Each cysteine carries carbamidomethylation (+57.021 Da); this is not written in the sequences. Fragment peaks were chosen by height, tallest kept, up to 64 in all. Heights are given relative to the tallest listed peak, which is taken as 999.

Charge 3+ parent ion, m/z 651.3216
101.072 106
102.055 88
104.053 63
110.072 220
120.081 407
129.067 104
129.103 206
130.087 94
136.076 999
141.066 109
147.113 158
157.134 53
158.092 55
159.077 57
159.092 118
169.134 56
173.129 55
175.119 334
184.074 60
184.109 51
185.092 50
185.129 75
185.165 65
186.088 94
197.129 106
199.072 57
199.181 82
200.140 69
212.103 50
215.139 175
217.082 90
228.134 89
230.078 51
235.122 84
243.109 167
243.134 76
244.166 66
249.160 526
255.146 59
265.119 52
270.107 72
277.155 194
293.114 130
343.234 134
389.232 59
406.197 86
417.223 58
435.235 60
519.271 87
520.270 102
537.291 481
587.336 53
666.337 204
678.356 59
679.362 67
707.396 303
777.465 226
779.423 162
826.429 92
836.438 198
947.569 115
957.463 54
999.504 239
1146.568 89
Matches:
* LYEIASEFYEGLPQHR: 0.99
Mods: none; Error: -2.4 ppm; Matched intensity: 59%; Bond coverage: 8 of 15; Source protein: Sphingolipid delta(4)-desaturase (NCU08927, Q1K6J1); Protein's organism: Neurospora crassa; Residues the ladder does not order: L1-Y2, I4-E7, G11-L12, P13-H15
Peak annotations:
101.072 106 imm. Q
102.055 88 imm. E
104.053 63 unknown
110.072 220 imm. H
120.081 407 imm. F
129.067 104 unknown
129.103 206 unknown
130.087 94 unknown
136.076 999 imm. Y
141.066 109 int AS-H2O
147.113 158 unknown
157.134 53 int IA-CO
158.092 55 y1-NH3
159.077 57 int AS
159.092 118 unknown
169.134 56 unknown
173.129 55 unknown
175.119 334 y1
184.074 60 unknown
184.109 51 unknown
185.092 50 unknown
185.129 75 int IA
185.165 65 unknown
186.088 94 unknown
197.129 106 unknown
199.072 57 int SE-H2O
199.181 82 unknown
200.140 69 unknown
212.103 50 unknown
215.139 175 int EI-CO
217.082 90 int SE
228.134 89 unknown
230.078 51 unknown
235.122 84 unknown
243.109 167 unknown
243.134 76 int EI
244.166 66 unknown
249.160 526 a2
255.146 59 unknown
265.119 52 int YE-CO
270.107 72 unknown
277.155 194 b2
293.114 130 int YE
343.234 134 unknown
389.232 59 unknown
406.197 86 b3
417.223 58 unknown
435.235 60 unknown
519.271 87 unknown
520.270 102 unknown
537.291 481 y4
587.336 53 unknown
666.337 204 unknown
678.356 59 unknown
679.362 67 unknown
707.396 303 y6
777.465 226 unknown
779.423 162 unknown
826.429 92 unknown
836.438 198 y7
947.569 115 unknown
957.463 54 unknown
999.504 239 y8
1146.568 89 y9

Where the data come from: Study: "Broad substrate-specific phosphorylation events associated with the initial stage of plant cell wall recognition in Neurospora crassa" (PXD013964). The sample originates from Neurospora crassa. Sample details: strain: FGSC 2489; genotype: wild type; medium: Vogel's salts, pre-grown on 2% sucrose; treatment: D-galacturonic acid + L-rhamnose; dose: 1 mM each; time: 2 minute. Digestion of the proteins employed trypsin. Measurements were performed with Q Exactive as the instrument.